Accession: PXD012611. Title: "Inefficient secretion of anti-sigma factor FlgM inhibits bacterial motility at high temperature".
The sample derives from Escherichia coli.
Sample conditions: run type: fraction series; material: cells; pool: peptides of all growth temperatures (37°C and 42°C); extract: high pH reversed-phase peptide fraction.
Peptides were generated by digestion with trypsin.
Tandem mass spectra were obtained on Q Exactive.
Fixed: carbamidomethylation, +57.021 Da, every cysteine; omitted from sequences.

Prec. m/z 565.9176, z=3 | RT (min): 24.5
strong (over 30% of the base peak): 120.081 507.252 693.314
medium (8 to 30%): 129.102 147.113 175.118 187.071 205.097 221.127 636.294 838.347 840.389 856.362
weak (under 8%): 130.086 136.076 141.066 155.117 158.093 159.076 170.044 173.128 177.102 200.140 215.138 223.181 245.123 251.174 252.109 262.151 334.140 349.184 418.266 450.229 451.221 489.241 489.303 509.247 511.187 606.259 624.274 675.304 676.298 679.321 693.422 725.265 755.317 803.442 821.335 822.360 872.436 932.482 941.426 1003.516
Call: LGSHNDMTFGEGTSSR
Posterior probability: 0.99
Also possible: -
Mods: none
Formula: C68H106N22O27S
Calculated mass: 1694.7318 Da
Intensity explained: 76%
Cleavages seen: 11 of 15
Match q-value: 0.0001
Protein: Antigen 43 (flu, P39180)
Protein positions: 924-939
Measured neutral mass: 1694.731 Da
Order not fixed by the main ion series: L1-N5
Interpreted peaks: Imm-F = 120.08, internal GT-H2O = 141.07, y1-NH3+ = 158.09, internal GT = 159.08, y1+ = 175.12, internal FG-CO = 177.10, internal GE = 187.07, internal FG = 205.10, y2-NH3+ = 245.12, internal HN = 252.11, y2+ = 262.15, internal FGE = 334.14, y3+ = 349.18, y4+ = 450.23, y5-H2O+ = 489.24, y5+ = 507.25, b5+ = 509.25, b6-H2O+ = 606.26, b6+ = 624.27, y6+ = 636.29, y7-H2O+ = 675.30, y7-NH3+ = 676.30, y7+ = 693.31, b7+ = 755.32, y8-H2O+ = 822.36, b8-H2O+ = 838.35, y8+ = 840.39, b8+ = 856.36, y9+ = 941.43
Probable co-eluting peptide: KAEQWATGLK, charge 2, m/z 566.31; its peaks: y1+ = 147.11, b2+ = 200.14, y4+ = 418.27, y5+ = 489.30, y7+ = 803.44, y8+ = 932.48, y9+ = 1003.52